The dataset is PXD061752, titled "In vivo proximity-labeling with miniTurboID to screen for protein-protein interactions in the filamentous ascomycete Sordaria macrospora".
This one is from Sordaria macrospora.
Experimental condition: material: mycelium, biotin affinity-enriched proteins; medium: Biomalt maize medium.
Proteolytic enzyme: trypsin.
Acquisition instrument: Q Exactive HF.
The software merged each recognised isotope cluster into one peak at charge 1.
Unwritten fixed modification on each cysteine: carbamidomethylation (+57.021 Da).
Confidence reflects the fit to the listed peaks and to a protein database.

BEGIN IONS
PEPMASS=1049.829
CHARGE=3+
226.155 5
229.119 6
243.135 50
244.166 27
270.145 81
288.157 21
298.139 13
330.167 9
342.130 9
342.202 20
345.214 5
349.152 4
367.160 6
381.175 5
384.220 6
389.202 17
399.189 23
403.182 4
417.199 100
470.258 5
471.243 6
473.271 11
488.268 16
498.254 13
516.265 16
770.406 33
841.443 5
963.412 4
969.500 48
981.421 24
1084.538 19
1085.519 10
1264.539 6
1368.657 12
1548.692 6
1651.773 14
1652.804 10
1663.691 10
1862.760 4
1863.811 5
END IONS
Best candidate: SSLEVPDEAGSSLSHPADGNLN[Deamidated]GAAPAEAGTPK
Certainty: strong, 90%
Modified residues: deamidation on N22
Chemical formula: C131H207N37O53
Calculated mass: 3146.4640 Da
Intensity explained: 80%
Source protein: Rho-GTPase-activating protein 8 (SMACR_06590, A0A8S9A0T3)
Position in protein: 776-808
Taxon: Sordaria macrospora
Measured neutral mass: 3146.465 Da
Residues the ladder does not order: S1-L3, P6-L21, G23-A24, P26-E28, A29-G30, P32-K33
Ions assigned:
mz,ion
244.17,y2
345.21,y3
473.27,y5
770.41,y8
841.44,y9
969.50,y11
1084.54,y12
288.16,b3
417.20,b4
516.27,b5
226.16,y2-H2O
384.22,y4-H2O
270.15,b3-H2O
399.19,b4-H2O
498.25,b5-H2O
389.20,a4
488.27,a5
229.12,internal-EV
243.14,internal-LE
298.14,internal-PAE
330.17,internal-SLE
342.13,internal-PDE
342.20,internal-LEV